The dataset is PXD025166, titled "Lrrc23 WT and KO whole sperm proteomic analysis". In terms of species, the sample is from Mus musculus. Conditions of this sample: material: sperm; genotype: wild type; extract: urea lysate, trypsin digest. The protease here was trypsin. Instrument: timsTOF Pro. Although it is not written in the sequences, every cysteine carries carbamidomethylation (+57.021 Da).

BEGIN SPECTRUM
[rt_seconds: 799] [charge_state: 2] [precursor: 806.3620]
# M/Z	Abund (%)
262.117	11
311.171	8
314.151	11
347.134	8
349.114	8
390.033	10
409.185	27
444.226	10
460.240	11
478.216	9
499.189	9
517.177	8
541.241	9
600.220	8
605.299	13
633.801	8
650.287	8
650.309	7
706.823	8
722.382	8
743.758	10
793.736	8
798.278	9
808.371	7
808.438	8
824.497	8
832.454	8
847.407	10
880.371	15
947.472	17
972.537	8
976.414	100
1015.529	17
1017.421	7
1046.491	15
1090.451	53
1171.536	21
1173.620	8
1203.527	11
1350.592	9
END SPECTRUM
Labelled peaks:
976.414 y8
1090.451 y9
409.185 b3
262.117 b2
1203.527 y10
847.407 b7
1350.592 y11
650.287 y5
706.823 b12-H2O^2
Best match: FNFLNPNDPYHAY [99%]
Mods: none; Formula: C77H98N18O21; Calculated mass: 1610.7154 Da; Precursor mass error: -3.7 ppm; Backbone bonds with an ion: 6 of 12; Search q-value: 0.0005; Specificity: one end was not made by the enzyme